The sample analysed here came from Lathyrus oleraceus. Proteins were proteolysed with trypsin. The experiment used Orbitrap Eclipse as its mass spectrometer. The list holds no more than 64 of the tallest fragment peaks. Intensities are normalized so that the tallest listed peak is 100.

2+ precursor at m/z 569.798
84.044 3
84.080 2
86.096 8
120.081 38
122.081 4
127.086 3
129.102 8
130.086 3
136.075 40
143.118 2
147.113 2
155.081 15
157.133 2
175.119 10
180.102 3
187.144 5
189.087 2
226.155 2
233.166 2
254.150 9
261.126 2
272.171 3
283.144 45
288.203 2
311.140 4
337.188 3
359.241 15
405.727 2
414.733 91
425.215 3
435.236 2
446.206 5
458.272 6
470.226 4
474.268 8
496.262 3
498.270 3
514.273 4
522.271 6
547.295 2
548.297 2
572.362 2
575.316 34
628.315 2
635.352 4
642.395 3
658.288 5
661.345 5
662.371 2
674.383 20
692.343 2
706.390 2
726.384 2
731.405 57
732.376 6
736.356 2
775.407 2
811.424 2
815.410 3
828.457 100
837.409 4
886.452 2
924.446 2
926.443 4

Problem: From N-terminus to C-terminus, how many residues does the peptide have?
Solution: A total of 10 residues.

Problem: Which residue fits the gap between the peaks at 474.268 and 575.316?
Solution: A difference of 101.048 is observed; it matches threonine (T), residue mass 101.048.

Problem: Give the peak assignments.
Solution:
ion	m/z
y1+ +R	175.12
y2+ +L	288.20
y3+ +A	359.24
y4+ +D	474.27
y5+ +T	575.32
y6+ +V	674.38
y7+ +G	731.41
y8+ +P	828.46
y8++	414.73
y9++ +Y	496.26
b2+ +FY	311.14
y8-NH3+	811.42
y8-H2O++	405.73
a2+	283.14
int. PG-CO	127.09
int. PG	155.08
int. PGV	254.15
int. YP	261.13
int. PGVTD	470.23
immonium L/I	86.10
immonium F	120.08
immonium Y	136.08

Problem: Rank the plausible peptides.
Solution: {"FYPGVTDALR": 0.99}
Looks chimeric with: VSHTPLSDYAISIM[+15.9949]R/3 at m/z 569.29, with b4+ 425.22, y3+ 435.24, b5+ 522.27, b6+ 635.35, y6+ 706.39, b8+ 837.41